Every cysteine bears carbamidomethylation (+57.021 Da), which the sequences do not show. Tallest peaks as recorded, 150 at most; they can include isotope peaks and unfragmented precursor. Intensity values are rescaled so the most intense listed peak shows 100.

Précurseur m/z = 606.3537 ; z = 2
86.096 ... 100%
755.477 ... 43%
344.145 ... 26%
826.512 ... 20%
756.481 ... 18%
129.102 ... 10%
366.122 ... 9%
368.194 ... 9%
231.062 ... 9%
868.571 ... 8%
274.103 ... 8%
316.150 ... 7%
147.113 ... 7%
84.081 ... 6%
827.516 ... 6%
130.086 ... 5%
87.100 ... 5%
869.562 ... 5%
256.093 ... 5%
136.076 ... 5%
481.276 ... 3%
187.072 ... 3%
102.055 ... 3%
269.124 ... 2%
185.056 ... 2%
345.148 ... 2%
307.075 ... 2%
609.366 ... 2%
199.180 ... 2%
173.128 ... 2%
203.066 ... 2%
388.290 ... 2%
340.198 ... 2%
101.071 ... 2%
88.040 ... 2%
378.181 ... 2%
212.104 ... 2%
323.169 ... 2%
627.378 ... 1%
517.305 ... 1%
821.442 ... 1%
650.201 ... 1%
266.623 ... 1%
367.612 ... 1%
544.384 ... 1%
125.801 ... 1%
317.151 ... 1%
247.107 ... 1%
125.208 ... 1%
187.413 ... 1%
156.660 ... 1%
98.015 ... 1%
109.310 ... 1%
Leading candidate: DDILPNGVIKK
Confidence: 0.99
Close rivals: none
Molecular formula: C54H94N14O17; Calculated monoisotopic mass: 1210.6921 Da; Error: +0.6 ppm; Intensity explained: 74%; Bonds covered: 6 of 10; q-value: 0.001; Species: Helicobacter pylori; Neutral mass: 1210.693 Da; Order taken from the database: P5-N6, G7-V8, I9-K10
Identified fragments: 86.096 is imm L/I, 755.477 is y7, 344.145 is b3, 756.481 is y7 M+1, 129.102 is y1-H2O, 368.194 is PNGV internal, 231.062 is b2, 868.571 is y8, 316.150 is a3, 147.113 is y1, 84.081 is imm K-NH3, 130.086 is y1-NH3, 87.100 is imm L/I M+1, 481.276 is PNGVI internal, 269.124 is PNG internal, 345.148 is b3 M+1, 203.066 is a2, 388.290 is y3, 88.040 is a1, 212.104 is PN internal, 544.384 is y5, 317.151 is a3 M+1

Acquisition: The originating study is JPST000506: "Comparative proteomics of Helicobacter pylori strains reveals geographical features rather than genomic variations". Recorded for this sample: organism: Helicobacter pylori. Proteins were proteolysed with trypsin.